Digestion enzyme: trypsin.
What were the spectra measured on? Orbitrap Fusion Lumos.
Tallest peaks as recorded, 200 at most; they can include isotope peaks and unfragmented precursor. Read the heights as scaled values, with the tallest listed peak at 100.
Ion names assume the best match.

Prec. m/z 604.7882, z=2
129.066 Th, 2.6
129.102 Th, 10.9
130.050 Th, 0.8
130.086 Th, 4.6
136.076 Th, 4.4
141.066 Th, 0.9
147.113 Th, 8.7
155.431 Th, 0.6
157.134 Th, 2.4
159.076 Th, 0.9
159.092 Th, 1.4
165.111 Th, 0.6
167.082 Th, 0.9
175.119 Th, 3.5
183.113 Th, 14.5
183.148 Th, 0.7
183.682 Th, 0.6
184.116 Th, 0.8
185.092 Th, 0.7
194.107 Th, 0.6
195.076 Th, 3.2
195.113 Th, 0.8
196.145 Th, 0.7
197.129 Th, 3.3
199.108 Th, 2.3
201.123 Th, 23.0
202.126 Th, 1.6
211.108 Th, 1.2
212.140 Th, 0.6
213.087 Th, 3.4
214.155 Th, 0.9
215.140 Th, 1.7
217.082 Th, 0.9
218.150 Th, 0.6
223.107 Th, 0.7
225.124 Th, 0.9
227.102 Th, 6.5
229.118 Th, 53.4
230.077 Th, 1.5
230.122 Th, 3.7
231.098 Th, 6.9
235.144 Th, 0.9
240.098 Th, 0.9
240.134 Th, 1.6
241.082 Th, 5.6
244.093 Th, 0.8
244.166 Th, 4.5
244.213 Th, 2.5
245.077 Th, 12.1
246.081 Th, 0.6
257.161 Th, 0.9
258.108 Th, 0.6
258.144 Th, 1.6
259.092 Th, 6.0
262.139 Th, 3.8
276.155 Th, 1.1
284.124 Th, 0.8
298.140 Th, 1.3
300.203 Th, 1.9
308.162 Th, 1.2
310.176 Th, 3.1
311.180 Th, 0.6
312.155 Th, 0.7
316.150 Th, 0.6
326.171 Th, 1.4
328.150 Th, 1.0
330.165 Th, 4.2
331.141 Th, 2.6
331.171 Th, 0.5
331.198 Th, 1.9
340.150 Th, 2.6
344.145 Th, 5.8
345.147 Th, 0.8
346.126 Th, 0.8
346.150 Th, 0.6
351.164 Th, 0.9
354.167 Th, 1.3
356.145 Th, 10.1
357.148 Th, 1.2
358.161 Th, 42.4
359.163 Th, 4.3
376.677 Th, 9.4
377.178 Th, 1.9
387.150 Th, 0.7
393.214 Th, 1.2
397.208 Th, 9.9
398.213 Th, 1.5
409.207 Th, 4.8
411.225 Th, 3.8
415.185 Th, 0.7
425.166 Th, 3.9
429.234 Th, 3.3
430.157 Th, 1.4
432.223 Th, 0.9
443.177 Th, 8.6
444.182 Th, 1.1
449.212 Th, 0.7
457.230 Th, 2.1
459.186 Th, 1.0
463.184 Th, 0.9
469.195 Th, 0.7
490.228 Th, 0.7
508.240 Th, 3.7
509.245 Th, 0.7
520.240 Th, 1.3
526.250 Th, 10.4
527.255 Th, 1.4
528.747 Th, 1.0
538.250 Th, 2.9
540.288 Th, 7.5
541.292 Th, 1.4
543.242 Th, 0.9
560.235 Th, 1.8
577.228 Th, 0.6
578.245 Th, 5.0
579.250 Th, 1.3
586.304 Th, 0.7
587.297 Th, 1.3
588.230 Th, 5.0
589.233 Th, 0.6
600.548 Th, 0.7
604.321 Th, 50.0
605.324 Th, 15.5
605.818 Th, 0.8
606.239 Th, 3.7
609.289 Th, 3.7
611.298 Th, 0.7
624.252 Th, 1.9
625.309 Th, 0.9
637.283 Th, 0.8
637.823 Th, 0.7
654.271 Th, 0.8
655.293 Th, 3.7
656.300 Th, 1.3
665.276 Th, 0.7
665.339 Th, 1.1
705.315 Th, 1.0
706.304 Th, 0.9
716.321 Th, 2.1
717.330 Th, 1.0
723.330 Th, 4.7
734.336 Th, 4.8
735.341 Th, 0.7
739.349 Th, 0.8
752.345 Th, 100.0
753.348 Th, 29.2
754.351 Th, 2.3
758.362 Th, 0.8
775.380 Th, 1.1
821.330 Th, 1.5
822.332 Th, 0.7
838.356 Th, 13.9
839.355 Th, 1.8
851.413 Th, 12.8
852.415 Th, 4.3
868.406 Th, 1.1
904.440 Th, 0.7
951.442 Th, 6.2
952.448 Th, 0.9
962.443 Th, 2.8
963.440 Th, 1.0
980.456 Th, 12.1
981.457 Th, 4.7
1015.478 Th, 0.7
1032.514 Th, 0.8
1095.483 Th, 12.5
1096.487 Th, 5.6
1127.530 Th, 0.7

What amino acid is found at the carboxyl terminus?
K (lysine).

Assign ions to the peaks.
147.11 -> y1, 310.18 -> y2, 397.21 -> y3, 526.25 -> y4, 655.29 -> y5, 328.15 -> y5(2+), 752.35 -> y6, 376.68 -> y6(2+), 851.41 -> y7, 980.46 -> y8, 1095.48 -> y9, 229.12 -> b2, 358.16 -> b3, 457.23 -> b4, 129.10 -> y1-H2O, 130.09 -> y1-NH3, 508.24 -> y4-H2O, 637.28 -> y5-H2O, 734.34 -> y6-H2O, 962.44 -> y8-H2O, 211.11 -> b2-H2O, 340.15 -> b3-H2O, 201.12 -> a2, 330.17 -> a3, 429.23 -> a4, 197.13 -> internal-VP, 199.11 -> internal-PE-CO, 217.08 -> internal-ES, 227.10 -> internal-PE, 245.08 -> internal-DE, 308.16 -> internal-EVP-H2O, 326.17 -> internal-EVP, 344.15 -> internal-DEV, 346.13 -> internal-EES, 356.15 -> internal-PEE, 443.18 -> internal-PEES, 606.24 -> internal-PEESY, 136.08 -> immonium Y, 202.13 -> a2 isotope, 230.12 -> b2 isotope, 246.08 -> internal-DE isotope, 311.18 -> y2 isotope, 331.17 -> a3 isotope, 345.15 -> internal-DEV isotope, 357.15 -> internal-PEE isotope, 359.16 -> b3 isotope, 377.18 -> y6(2+) isotope, 398.21 -> y3 isotope, 444.18 -> internal-PEES isotope, 509.25 -> y4-H2O isotope, 527.26 -> y4 isotope, 656.30 -> y5 isotope, 735.34 -> y6-H2O isotope, 753.35 -> y6 isotope, 754.35 -> y6 2nd isotope, 852.42 -> y7 isotope, 963.44 -> y8-H2O isotope, 981.46 -> y8 isotope, 1096.49 -> y9 isotope

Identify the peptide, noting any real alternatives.
LDEVPEESYK
Estimated probability: 0.99
Other possibilities: -
Further peaks fit a co-eluting peptide: EEIDNAEFDK, 2+, precursor 605.27. Ions: 259.09 -> b2, 262.14 -> y2, 409.21 -> y3, 538.25 -> y4, 609.29 -> y5, 723.33 -> y6, 838.36 -> y7, 951.44 -> y8